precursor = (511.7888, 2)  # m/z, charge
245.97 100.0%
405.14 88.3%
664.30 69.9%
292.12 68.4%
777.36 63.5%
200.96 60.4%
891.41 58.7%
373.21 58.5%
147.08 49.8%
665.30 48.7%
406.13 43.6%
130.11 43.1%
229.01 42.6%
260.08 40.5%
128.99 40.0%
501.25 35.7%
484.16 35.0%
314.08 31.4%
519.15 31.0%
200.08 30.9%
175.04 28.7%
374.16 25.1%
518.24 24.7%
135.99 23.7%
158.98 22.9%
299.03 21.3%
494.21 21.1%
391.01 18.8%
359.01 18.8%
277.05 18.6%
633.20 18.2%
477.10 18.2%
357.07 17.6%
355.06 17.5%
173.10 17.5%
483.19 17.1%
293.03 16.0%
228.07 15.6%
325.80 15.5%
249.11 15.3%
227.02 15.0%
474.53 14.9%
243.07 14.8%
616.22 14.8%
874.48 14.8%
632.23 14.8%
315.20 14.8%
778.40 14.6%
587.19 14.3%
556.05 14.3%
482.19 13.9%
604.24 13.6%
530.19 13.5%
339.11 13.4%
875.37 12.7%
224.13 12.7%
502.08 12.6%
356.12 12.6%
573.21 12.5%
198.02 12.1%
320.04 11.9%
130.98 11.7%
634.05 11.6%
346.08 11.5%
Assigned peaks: {"y1-18": 128.99, "imm. Y": 135.99, "y1": 147.08, "b2-18": 228.07, "b2-17": 229.01, "y2-17": 243.07, "b2": 245.97, "y2": 260.08, "b3": 359.01, "y3": 373.21, "y4": 501.25, "y4 13C": 502.08, "b5-18": 632.23, "b5-17": 633.20, "y5": 664.30, "y6": 777.36, "y6 13C": 778.40, "y7": 891.41}
Call: MNIYQILK
Posterior probability: 99%
Formula: C47H79N11O12S; Calculated mass: 1021.5630 Da; Precursor mass error: +0.0 ppm; Intensity explained: 39%; Bonds covered: 7 of 7; Species: Trichodesmium erythraeum; Residues whose order the peaks leave open: none

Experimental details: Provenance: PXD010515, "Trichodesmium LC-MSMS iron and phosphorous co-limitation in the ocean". The sample originates from Trichodesmium erythraeum IMS101. Experimental condition: strain: IMS101. Digestion: trypsin. Spectra were acquired on Orbitrap Fusion. Fragments were measured at unit resolution, so match them within 0.5 m/z.